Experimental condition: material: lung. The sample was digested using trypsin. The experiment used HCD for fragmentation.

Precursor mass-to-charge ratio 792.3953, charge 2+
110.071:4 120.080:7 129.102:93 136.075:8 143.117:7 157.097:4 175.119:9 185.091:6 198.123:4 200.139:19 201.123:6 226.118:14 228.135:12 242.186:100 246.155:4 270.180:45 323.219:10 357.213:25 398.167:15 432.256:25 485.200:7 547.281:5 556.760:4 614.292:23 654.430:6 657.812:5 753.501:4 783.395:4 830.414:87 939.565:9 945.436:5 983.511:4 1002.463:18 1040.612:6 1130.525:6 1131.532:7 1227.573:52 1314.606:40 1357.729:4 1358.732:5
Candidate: (+57.02)-VLSPQGDPWDSVAR (more likely than not, 80%)
Annotated peaks:
175.119  y1+
246.155  y2+
432.256  y4+
547.281  y5+
830.414  y7+
945.436  y8+
1002.463  y9+
1130.525  y10+
1227.573  y11+
614.292  y11++
1314.606  y12+
657.812  y12++
157.097  b1+
270.180  b2+
357.213  b3+
556.760  y10-H2O++
129.102  a1+
242.186  a2+
783.395  parent-H2O++
185.091  int. SP
198.123  int. PQ-CO
201.123  int. LS
226.118  int. PQ
398.167  int. PQGD
1131.532  y10+ isotope